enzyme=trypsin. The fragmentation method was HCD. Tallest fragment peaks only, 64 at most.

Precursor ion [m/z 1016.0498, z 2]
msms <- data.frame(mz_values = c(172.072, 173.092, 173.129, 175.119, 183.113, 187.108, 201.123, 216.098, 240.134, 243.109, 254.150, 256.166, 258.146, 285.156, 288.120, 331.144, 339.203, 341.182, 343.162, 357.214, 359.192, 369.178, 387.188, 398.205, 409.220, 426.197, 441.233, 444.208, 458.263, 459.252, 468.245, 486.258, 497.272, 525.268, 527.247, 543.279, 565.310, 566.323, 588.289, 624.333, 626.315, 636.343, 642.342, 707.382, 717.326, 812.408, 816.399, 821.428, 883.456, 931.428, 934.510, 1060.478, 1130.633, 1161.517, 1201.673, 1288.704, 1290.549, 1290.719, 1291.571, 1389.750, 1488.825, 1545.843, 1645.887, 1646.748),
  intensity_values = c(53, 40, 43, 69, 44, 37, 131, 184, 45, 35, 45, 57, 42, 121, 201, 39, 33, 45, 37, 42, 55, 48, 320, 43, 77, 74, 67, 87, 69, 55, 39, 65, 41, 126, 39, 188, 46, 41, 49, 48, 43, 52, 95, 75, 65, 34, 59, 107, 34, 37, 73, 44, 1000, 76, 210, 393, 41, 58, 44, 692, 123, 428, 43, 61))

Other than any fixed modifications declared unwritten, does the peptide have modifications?
No, there is none to report.

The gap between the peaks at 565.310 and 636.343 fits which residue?
For a gap of 71.033, the match is alanine (A), with residue mass 71.037.

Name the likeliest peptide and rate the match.
VTADVGVTSAPVINAAGVFSR (0.99)

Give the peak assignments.
173.092 int TA, 173.129 a2, 175.119 y1, 183.113 b2-H2O, 201.123 b2, 240.134 int GVT-H2O, 254.150 b3-H2O, 256.166 int VGV, 258.146 int GVT, 288.120 int TAD, 343.162 int ADVG, 357.214 int VGVT, 359.192 a4, 369.178 b4-H2O, 387.188 b4, 409.220 y3, 458.263 a5, 468.245 b5-H2O, 486.258 b5, 525.268 b6-H2O, 543.279 b6, 565.310 y5, 624.333 b7-H2O, 636.343 y6, 642.342 b7, 707.382 y7, 821.428 y8, 883.456 b10-H2O, 934.510 y9, 1130.633 y11, 1201.673 y12, 1288.704 y13, 1389.750 y14, 1488.825 y15, 1545.843 y16